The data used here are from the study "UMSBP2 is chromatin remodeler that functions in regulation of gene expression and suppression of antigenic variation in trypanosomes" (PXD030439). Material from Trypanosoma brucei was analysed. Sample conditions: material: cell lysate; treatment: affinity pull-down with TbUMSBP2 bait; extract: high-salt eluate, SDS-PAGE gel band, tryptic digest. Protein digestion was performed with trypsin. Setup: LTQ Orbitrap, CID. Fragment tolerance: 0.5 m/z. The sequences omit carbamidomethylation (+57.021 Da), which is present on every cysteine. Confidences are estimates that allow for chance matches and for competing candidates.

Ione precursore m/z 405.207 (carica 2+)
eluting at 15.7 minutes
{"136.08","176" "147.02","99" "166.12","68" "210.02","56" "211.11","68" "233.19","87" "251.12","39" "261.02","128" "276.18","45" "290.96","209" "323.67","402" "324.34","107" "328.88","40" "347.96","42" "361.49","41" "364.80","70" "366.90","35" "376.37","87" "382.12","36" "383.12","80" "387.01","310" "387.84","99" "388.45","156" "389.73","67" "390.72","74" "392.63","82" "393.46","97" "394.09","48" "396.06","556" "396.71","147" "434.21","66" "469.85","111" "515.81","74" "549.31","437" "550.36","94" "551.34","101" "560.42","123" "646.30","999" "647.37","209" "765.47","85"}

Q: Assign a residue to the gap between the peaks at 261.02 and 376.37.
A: Observed difference: 115.35. Matching residue: aspartate (D). Residue mass: 115.03.

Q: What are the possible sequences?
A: YPDSTVK [strong, 90%]

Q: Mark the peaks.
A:
y1 147.02
a2 233.19
b2 261.02
y6²⁺ 323.67
a3 347.96
b3 376.37
precursor-H2O²⁺ 396.06
y4 434.21
y5 549.31
y5 isotope 550.36
y6 646.30
y6 isotope 647.37

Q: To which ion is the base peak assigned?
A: mz=646.30; ion=y6; description=the last 6 residues (PDSTVK), charge 1+

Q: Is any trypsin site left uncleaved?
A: No, none.

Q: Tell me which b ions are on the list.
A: b2 and b3.

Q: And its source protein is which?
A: ATP-dependent 6-phosphofructokinase (pfk, O15648), residues 368 to 374.